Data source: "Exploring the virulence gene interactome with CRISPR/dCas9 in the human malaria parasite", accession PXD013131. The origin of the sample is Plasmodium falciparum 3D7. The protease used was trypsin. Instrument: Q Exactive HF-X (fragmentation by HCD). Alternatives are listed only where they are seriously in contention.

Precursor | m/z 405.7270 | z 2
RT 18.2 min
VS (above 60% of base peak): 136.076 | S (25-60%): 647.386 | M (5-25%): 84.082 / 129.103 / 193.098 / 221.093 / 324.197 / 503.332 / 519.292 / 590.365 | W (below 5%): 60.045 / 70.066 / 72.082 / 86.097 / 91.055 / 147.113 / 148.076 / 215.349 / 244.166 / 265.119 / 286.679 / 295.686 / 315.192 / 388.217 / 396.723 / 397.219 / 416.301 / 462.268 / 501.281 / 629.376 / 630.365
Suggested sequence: YGSSLRK (confident)
Formula: C35H59N11O11 | Matched intensity: 90% | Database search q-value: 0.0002 | Protein: Large ribosomal subunit protein eL43 (RPL37A, O96184) | Neutral mass: 809.439 Da | Order taken from the database: L5-R6
Assigned peaks: 147.113 y1, 416.301 y3, 503.332 y4, 590.365 y5, 295.686 y5(2+), 647.386 y6, 324.197 y6(2+), 221.093 b2, 129.103 y1-H2O, 286.679 y5-H2O(2+), 629.376 y6-H2O, 630.365 y6-NH3, 315.192 y6-H2O(2+), 193.098 a2, 396.723 precursor-H2O(2+), 397.219 precursor-NH3(2+), 60.045 imm(S), 84.082 imm(K-NH3), 86.097 imm(L/I), 136.076 imm(Y)